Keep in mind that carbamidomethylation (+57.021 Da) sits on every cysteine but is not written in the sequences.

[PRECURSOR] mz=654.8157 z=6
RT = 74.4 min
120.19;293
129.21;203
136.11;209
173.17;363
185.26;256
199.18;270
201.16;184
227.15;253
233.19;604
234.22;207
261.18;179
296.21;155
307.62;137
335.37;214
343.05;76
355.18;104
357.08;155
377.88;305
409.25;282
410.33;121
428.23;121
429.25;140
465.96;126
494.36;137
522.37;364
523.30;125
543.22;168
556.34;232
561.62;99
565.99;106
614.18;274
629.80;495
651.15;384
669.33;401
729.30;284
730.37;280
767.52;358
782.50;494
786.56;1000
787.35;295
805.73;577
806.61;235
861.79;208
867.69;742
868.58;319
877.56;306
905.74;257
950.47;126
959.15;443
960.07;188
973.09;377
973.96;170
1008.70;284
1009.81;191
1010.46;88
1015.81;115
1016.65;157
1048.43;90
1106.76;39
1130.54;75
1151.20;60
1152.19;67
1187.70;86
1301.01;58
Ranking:
1. FISAHLIPESDNPEDDKVYFFFRENAIDGEHSGK (prob. 99%)
Formula: C177H255N45O57
Explained intensity: 39%
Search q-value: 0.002
Order not shown by the fragments: F1-I2, S3-H5, S10-D11, P13-E14, D16-K17, F20-I27, G29-E30, H31-K34
Ion assignments: 867.69 y22+++, 233.19 a2, 782.50 b7, 959.15 y16++, 669.33 b6, 973.09 y25+++, 877.56 y15++, 729.30 y7, 1008.70 y17++, 614.18 y6, 905.74 y23+++, 556.34 b5, 335.37 b6++, 136.11 imm Y, 261.18 b2, 307.62 y6++, 428.23 y4, 1015.81 y26+++, 1048.43 y27+++, 1010.46 y10-NH3, 1187.70 y20++, 1130.54 y19++, 1301.01 y22++

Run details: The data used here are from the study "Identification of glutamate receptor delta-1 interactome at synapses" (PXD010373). Sample organism: Mus musculus. Sample conditions: strain: Swiss; material: brain synaptic membrane fraction; time: postnatal day 15; extract: immunoprecipitation, on-bead tryptic digest. Protein digestion was performed with trypsin. These are HCD spectra acquired on Orbitrap Fusion Lumos. Fragment tolerance: 0.5 m/z.